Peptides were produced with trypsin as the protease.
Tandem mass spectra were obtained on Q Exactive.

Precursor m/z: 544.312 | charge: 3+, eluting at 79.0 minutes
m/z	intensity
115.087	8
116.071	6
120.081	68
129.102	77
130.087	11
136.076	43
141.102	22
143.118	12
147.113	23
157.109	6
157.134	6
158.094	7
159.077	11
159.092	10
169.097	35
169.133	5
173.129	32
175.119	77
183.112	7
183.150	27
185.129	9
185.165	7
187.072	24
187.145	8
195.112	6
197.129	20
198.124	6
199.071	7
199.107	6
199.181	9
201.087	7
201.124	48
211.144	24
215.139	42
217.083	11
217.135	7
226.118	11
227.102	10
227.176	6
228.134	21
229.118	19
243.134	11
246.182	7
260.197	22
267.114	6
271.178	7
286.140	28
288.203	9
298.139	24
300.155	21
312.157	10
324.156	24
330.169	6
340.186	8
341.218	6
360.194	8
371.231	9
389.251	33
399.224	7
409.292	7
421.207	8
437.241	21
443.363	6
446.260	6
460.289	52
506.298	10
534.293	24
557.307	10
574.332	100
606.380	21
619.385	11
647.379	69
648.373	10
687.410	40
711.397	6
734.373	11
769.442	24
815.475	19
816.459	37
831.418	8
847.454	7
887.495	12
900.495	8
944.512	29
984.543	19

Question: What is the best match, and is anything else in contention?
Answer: LPPPELPAELNATLR - firm

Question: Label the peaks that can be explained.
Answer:
mz,ion
157.109,y_1-H2O
158.094,y_1-NH3
175.119,y_1
183.150,a_2
211.144,b_2
271.178,y_2-NH3
288.203,y_2
298.139,internal PAE
324.156,internal PPE
340.186,internal PEL
389.251,y_3
421.207,internal PPPE
437.241,internal PPEL
460.289,y_4
506.298,a_5
534.293,b_5
557.307,y_5-NH3
574.332,y_5
619.385,a_6
647.379,b_6
687.410,y_6
815.475,b_8
816.459,y_7
887.495,y_8
944.512,b_9
984.543,y_9

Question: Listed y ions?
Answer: y1, y2, y3, y4, y5, y6, y7, y8 and y9.